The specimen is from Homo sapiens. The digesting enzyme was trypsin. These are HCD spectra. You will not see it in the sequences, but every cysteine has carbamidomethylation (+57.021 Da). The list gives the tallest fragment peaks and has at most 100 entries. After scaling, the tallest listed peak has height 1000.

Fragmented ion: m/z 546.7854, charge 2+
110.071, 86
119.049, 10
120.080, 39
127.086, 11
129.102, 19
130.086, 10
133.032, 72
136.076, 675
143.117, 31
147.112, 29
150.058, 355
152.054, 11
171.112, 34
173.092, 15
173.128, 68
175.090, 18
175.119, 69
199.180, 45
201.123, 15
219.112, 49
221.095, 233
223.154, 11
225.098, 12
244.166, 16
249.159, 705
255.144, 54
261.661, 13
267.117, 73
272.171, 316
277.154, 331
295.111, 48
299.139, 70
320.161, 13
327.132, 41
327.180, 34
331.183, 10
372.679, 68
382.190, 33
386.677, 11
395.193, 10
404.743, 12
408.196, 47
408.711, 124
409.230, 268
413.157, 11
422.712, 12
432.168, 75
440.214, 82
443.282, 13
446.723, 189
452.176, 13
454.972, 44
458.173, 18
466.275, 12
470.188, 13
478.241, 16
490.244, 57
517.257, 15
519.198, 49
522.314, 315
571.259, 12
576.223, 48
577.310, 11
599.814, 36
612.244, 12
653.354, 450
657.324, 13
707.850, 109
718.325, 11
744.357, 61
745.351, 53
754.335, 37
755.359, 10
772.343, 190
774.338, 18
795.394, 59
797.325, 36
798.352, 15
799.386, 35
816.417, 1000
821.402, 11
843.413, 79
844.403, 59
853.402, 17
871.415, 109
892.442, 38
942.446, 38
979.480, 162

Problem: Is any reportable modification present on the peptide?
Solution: None to report.

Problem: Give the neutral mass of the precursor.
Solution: Subtract 1.00728 from the m/z and multiply the result by 2: 1091.556 Da.

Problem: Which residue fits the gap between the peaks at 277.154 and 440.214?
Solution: Observed 163.060, residue mass 163.063, matched to tyrosine (Y).

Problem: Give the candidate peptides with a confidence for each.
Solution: LYYMLHPR [0.99]

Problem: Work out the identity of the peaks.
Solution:
m/z 816.417: y(6)
m/z 249.159: a(2)
m/z 136.076: imm. Y
m/z 653.354: y(5)
m/z 277.154: b(2)
m/z 272.171: y(2)
m/z 522.314: y(4)
m/z 409.230: y(3)
m/z 979.480: y(7)
m/z 408.711: y(6)++
m/z 110.071: imm. H
m/z 440.214: b(3)
m/z 267.117: internal-YM-CO
m/z 299.139: internal-YY-CO
m/z 175.119: y(1)
m/z 490.244: y(7)++
m/z 255.144: y(2)-NH3
m/z 295.111: internal-YM
m/z 408.196: internal-YML
m/z 327.132: internal-YY
m/z 799.386: y(6)-NH3
m/z 327.180: y(5)++
m/z 382.190: internal-MLH
m/z 458.173: internal-YYM
m/z 261.661: y(4)++
m/z 571.259: b(4)
m/z 821.402: b(6)

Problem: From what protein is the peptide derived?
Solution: Zinc finger matrin-type protein 4 (ZMAT4, Q9H898), residues 44 to 51.

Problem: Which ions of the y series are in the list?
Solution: y1, y2, y3, y4, y5, y6 and y7.

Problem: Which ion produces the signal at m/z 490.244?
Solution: The ion y(7)++ accounts for m/z 490.244: the last 7 residues (YYMLHPR), charge 2+.